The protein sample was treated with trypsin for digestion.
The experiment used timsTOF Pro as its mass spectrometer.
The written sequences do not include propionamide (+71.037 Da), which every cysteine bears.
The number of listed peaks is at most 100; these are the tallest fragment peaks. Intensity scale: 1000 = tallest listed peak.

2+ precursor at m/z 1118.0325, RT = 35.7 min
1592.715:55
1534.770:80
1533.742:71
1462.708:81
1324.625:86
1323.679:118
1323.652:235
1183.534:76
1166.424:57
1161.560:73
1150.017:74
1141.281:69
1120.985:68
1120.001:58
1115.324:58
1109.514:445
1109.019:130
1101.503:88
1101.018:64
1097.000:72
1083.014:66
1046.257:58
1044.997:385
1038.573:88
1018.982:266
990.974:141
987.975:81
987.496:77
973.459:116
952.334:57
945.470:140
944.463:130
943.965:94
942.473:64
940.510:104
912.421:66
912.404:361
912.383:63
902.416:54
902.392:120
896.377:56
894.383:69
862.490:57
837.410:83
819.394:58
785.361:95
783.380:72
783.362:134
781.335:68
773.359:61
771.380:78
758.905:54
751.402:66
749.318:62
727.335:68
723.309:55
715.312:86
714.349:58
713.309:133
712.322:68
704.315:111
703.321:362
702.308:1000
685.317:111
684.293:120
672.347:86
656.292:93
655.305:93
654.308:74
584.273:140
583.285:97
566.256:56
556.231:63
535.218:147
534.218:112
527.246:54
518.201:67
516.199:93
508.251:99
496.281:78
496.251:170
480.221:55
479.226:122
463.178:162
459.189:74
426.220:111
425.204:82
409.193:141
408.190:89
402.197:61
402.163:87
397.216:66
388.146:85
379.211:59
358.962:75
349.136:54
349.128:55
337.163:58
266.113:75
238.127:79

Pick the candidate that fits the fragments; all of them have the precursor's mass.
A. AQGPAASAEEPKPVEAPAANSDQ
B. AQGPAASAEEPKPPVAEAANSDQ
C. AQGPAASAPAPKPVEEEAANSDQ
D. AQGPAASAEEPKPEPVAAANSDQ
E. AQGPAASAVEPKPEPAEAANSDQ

Answer: A (AQGPAASAEEPKPVEAPAANSDQ).

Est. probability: 0.99
Ions assigned:
702.308: y7
1109.514: prec-NH3²⁺
1044.997: b22²⁺
912.404: b10
1323.652: y13
496.251: b6
463.178: y4
783.362: b9
944.463: b20²⁺+i
1109.019: prec-H2O²⁺
479.226: b6-NH3
684.293: y7-H2O
902.392: y9
534.218: y5
583.285: b7
943.965: b20²⁺
516.199: y5-H2O
408.190: b5-NH3
388.146: internal ANSD
1462.708: b15
987.496: b21²⁺
654.308: b8
1533.742: b16
894.383: b10-H2O
566.256: b7-NH3
349.136: y3
527.246: internal PAASAE